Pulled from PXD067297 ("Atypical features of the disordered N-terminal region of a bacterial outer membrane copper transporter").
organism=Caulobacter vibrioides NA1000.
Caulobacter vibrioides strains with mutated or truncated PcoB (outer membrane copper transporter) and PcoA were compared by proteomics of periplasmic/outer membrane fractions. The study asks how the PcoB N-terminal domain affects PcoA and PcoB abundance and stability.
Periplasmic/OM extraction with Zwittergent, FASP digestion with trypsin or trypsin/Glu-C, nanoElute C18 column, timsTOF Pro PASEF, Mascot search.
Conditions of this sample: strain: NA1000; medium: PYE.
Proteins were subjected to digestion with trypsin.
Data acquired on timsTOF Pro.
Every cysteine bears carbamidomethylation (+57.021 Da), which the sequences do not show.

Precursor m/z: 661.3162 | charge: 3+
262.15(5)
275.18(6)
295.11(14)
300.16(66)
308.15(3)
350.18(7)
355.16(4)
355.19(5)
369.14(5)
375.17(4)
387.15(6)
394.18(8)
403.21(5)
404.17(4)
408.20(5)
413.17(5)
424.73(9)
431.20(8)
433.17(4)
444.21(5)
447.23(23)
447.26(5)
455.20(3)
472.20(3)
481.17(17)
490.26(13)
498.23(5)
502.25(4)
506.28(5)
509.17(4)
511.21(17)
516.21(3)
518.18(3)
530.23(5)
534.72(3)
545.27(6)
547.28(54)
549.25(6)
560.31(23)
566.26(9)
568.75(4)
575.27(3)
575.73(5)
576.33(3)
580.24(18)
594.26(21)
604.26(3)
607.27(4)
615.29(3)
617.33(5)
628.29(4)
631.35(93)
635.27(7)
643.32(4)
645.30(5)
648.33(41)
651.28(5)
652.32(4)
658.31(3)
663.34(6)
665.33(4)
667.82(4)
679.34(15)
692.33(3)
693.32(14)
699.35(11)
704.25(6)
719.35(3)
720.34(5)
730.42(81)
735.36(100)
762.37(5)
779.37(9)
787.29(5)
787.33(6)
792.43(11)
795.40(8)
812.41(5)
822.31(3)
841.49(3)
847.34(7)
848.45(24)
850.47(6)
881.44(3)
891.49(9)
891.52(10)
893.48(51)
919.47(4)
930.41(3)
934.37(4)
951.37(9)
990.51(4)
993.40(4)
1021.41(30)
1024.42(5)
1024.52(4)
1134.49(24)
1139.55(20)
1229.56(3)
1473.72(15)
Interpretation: VGEDAYGEEALISTGEVSR
Assignment confidence: 0.99
Modified residues: none
Monoisotopic mass: 1980.9276 Da
Intensity explained: 28%
Cleavages seen: 10 of 18
Protein's organism: Caulobacter vibrioides
Residues whose order the peaks leave open: G2-A5, G7-A10, E16-V17, S18-R19
Fragment matches: y2 at 262.15 | GEEA internal at 387.15 | y8²⁺ at 424.73 | b5 at 472.20 | y4 at 490.26 | y5 at 547.28 | a6 at 607.27 | y18³⁺ at 628.29 | b6 at 635.27 | y6 at 648.33 | y7 at 735.36 | y8 at 848.45 | b10 at 1021.41 | b11 at 1134.49 | b12-H2O at 1229.56